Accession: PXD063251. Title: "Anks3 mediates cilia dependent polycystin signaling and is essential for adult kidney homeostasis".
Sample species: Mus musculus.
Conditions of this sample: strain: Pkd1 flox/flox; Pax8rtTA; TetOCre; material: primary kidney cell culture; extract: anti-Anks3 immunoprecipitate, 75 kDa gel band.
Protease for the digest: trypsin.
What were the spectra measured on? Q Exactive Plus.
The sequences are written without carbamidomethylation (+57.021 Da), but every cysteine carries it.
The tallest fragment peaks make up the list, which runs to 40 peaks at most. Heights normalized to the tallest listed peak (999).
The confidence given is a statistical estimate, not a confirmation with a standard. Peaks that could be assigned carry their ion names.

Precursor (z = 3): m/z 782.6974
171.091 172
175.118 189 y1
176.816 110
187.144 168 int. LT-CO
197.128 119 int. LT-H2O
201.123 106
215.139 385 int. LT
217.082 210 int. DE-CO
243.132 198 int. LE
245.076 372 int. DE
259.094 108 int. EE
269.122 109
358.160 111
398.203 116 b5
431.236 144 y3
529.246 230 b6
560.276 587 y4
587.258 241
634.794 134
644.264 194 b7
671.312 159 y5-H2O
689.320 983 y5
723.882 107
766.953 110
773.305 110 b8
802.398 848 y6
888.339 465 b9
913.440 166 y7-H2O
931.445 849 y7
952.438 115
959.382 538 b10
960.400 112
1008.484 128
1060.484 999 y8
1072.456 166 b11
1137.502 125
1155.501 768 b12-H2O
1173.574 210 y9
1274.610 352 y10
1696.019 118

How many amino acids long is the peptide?
The peptide is 21 residues long.

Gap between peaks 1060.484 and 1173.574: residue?
The difference is 113.090, which corresponds to leucine or isoleucine (L/I), residue mass 113.084.

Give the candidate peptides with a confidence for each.
PAASAMDEDALTLEELEEQQR
How sure: firm